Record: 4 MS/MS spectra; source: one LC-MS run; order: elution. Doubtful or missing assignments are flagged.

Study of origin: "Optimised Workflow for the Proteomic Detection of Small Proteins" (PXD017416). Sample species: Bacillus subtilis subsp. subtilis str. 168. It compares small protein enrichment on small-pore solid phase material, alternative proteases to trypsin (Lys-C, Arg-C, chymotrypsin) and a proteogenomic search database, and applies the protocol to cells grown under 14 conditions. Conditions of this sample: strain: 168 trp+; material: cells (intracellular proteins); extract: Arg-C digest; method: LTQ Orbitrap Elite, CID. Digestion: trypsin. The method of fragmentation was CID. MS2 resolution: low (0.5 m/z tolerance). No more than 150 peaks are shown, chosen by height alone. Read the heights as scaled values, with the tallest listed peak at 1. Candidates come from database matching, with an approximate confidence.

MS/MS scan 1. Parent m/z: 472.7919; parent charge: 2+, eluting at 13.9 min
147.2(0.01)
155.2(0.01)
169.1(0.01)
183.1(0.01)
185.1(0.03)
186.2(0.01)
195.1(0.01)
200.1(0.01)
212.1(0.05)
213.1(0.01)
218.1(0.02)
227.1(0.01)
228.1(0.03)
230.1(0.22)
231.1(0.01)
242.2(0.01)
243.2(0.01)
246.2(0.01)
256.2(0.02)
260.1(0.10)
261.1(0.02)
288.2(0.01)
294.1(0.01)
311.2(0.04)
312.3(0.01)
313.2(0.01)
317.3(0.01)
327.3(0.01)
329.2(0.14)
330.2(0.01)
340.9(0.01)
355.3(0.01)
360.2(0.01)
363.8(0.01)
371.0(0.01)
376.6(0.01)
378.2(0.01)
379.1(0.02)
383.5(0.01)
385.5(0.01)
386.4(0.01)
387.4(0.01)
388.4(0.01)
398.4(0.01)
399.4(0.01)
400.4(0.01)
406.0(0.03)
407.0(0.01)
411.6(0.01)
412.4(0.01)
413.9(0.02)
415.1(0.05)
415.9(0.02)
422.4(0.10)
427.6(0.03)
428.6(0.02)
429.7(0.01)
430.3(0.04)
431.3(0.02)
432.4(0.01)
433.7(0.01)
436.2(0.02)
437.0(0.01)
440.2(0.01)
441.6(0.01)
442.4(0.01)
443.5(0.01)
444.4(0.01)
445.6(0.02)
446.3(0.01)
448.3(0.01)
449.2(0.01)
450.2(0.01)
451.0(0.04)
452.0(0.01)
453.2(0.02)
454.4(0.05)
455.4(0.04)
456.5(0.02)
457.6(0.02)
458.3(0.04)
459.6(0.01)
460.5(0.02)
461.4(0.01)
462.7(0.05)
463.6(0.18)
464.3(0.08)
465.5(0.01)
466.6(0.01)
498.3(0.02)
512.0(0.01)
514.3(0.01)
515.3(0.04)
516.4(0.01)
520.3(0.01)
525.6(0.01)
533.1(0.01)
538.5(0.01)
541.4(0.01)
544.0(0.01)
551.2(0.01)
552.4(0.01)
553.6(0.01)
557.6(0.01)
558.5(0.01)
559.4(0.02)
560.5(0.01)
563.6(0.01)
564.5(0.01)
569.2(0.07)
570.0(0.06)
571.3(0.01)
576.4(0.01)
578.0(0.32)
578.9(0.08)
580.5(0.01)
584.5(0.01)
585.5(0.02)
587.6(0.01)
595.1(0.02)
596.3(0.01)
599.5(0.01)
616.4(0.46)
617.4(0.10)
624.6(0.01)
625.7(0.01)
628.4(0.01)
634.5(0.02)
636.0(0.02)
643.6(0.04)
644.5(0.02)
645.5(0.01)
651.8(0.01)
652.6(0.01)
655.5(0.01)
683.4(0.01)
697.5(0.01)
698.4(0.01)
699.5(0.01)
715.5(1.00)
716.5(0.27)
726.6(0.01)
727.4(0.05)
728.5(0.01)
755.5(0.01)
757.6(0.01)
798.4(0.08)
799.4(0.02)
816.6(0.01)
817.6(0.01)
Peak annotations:
m/z 212.1: b2-H2O
m/z 230.1: b2
m/z 311.2: b3-H2O
m/z 329.2: b3
m/z 422.4: y8++
m/z 430.3: y4
m/z 463.6: precursor-H2O++
m/z 515.3: b5
m/z 516.4: b5 iso1
m/z 616.4: y6
m/z 617.4: y6 iso1
m/z 715.5: y7
m/z 716.5: y7 iso1
m/z 727.4: b7
m/z 728.5: b7 iso1
m/z 798.4: b8
m/z 799.4: b8 iso1
Best candidate: TKVGELVAK - confident

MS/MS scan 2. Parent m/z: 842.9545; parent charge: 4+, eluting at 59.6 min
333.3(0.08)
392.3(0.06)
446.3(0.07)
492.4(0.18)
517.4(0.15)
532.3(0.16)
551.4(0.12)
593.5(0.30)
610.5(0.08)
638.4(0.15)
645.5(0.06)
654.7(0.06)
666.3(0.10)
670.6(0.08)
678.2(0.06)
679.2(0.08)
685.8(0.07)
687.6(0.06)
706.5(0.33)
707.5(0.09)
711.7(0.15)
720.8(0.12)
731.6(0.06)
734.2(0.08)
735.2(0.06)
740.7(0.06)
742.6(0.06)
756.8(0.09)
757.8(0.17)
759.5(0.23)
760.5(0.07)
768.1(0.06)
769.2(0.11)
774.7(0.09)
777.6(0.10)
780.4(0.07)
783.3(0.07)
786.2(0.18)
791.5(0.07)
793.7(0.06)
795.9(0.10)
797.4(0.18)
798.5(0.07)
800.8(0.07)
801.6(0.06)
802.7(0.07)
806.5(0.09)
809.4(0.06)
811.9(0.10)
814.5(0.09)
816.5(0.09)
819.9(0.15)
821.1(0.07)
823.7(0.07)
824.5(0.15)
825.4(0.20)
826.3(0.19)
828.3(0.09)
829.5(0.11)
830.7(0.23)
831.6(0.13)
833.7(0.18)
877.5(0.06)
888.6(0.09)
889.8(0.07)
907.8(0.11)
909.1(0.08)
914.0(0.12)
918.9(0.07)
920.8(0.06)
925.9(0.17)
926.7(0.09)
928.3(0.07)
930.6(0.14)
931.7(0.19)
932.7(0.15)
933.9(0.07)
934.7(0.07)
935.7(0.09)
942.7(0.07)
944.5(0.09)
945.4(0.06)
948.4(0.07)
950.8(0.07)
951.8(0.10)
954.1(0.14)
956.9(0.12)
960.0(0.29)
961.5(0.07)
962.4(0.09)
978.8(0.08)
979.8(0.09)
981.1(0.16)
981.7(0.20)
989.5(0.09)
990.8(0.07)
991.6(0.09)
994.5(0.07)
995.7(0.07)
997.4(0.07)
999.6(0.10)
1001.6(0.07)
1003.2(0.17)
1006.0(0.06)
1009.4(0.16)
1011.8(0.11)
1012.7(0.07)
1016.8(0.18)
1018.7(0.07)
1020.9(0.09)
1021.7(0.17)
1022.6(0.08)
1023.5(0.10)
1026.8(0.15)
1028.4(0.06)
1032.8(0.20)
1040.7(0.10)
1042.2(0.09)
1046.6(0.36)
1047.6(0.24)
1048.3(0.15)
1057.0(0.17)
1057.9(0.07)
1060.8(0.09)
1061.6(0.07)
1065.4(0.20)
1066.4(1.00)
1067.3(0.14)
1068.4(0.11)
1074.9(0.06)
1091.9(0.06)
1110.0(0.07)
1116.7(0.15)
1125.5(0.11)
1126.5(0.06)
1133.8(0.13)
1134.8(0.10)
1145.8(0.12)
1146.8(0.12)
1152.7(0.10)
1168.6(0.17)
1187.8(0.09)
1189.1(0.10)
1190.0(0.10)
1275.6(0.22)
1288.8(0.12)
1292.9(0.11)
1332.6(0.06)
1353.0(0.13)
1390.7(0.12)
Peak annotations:
m/z 492.4: y4
m/z 593.5: y5
m/z 706.5: y6
m/z 707.5: y6 iso1
m/z 931.7: b17++
m/z 981.1: b18++
m/z 1016.8: b19++
m/z 1021.7: y9
m/z 1022.6: y9 iso1
m/z 1066.4: b20++
m/z 1275.6: b24++
m/z 1292.9: b12
Best candidate: LLLGTGKYPSFDIQKEAVAVSESDILTFAVR at M+1 - probable

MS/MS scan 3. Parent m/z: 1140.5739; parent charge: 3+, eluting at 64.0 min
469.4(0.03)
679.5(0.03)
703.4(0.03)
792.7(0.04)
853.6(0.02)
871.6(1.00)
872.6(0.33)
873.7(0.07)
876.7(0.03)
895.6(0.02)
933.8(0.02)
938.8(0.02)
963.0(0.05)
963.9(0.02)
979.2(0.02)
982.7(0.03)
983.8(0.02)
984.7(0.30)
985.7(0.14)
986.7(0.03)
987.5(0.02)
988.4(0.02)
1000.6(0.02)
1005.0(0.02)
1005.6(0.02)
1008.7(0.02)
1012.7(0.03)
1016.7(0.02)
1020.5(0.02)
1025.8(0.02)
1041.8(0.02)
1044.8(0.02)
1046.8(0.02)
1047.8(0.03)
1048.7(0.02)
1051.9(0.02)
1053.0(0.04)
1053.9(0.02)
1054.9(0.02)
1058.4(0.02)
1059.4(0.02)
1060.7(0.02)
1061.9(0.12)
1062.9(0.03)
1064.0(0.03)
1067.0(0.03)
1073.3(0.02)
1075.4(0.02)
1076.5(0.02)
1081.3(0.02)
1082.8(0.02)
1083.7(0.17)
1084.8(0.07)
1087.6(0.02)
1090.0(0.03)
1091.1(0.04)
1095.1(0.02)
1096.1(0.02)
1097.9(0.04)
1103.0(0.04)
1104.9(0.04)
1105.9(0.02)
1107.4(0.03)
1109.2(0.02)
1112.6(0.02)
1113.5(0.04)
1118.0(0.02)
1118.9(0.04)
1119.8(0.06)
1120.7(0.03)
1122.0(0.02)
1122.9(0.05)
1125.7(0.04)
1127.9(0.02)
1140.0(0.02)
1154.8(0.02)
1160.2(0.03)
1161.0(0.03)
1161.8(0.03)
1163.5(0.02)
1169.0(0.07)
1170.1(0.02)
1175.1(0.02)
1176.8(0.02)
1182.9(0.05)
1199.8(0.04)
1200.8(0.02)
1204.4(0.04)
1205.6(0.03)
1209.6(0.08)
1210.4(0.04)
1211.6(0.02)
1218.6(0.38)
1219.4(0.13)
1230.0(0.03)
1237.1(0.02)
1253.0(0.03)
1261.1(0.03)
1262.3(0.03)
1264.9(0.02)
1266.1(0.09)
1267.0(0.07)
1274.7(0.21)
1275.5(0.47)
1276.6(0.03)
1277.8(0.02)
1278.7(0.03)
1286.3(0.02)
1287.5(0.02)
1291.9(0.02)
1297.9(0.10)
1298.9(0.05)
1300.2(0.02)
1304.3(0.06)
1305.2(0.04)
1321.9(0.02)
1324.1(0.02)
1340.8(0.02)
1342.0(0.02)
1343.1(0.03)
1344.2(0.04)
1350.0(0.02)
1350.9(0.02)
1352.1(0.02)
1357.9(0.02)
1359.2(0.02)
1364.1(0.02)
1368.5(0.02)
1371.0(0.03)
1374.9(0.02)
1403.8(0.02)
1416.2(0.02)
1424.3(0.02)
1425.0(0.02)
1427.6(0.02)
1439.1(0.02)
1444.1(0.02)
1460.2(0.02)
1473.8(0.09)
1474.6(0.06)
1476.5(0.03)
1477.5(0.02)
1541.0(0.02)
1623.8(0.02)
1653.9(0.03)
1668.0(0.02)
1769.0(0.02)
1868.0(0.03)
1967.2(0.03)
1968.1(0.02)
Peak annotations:
m/z 469.4: b4
m/z 679.5: b6
m/z 703.4: y6
m/z 792.7: b7
m/z 871.6: y8
m/z 872.6: y8 iso1
m/z 876.7: y16++
m/z 984.7: y9
m/z 985.7: y9 iso1
m/z 1061.9: b10 or b19++
m/z 1083.7: y10
m/z 1084.8: y10 iso1
m/z 1182.9: y11
m/z 1218.6: b22++
m/z 1266.1: b23-H2O++
m/z 1274.7: b23++
m/z 1297.9: y12
m/z 1298.9: y12 iso1
m/z 1371.0: y25++
m/z 1668.0: b15
Best candidate: KLNIPIIGIVDTN[Deamidated]C[Carbamidomethyl]DPDEIDVVIPANDDAIR at M+1 - likely; or KLNIPIIGIVDTN[Deamidated]C[Carbamidomethyl]DPDEIDVVIPAN[Deamidated]DDAIR - unlikely; or KLN[Deamidated]IPIIGIVDTN[Deamidated]C[Carbamidomethyl]DPDEIDVVIPANDDAIR - unlikely

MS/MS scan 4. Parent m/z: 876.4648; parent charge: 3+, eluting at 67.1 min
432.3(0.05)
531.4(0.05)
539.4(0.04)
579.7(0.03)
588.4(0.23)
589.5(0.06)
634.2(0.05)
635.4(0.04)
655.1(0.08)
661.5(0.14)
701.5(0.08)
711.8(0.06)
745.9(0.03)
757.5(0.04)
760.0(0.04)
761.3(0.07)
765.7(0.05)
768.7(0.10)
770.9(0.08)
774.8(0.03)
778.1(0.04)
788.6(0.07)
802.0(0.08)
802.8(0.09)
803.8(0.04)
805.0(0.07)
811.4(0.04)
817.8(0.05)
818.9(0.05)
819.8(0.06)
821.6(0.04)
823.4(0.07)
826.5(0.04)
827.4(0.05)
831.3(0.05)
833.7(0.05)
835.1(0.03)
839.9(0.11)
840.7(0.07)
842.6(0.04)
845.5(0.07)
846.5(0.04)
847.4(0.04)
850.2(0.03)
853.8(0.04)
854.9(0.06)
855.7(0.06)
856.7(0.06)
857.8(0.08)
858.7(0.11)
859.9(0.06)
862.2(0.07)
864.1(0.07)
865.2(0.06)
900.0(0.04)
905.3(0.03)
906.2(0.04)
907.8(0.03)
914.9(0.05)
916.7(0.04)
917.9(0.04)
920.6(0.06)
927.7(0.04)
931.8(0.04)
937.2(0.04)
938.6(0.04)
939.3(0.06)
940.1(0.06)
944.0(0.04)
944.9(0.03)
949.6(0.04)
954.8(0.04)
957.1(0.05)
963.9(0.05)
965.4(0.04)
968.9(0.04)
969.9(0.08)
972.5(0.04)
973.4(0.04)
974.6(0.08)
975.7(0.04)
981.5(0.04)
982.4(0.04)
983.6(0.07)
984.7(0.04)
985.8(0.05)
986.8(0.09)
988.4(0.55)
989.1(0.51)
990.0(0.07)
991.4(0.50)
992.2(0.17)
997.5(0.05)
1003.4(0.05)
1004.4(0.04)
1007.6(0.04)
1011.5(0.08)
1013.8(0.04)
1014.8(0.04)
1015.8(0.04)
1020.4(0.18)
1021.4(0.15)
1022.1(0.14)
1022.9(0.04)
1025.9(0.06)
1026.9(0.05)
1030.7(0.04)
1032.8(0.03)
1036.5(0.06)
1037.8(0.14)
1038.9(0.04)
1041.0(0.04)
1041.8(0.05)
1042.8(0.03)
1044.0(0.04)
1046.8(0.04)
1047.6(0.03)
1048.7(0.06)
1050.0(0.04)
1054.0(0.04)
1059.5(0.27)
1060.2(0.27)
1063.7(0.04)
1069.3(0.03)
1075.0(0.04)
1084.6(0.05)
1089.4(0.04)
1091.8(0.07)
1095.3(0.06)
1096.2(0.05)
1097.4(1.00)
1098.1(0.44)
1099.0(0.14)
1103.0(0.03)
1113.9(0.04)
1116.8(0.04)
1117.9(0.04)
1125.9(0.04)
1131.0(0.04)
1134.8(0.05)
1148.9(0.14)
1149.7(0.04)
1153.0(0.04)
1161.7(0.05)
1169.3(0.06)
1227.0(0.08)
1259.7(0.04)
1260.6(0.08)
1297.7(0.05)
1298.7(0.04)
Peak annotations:
m/z 432.3: y4
m/z 531.4: y5
m/z 588.4: y6
m/z 589.5: y6 iso1
m/z 701.5: y7
m/z 974.6: y10
m/z 975.7: y10 iso1
m/z 1011.5: b18-H2O++
m/z 1020.4: b18++
m/z 1084.6: b10
m/z 1098.1: b20++
m/z 1227.0: b23++
m/z 1297.7: y12
m/z 1298.7: y12 iso1
Best candidate: LKTIIEQ[Deamidated]AEGFVYC[Carbamidomethyl]VSSLGVTGVR - possible; or LKTIIEQAEGFVYC[Carbamidomethyl]VSSLGVTGVR at M+1 - possible
The extra dalton could be deamidation or an isotope peak.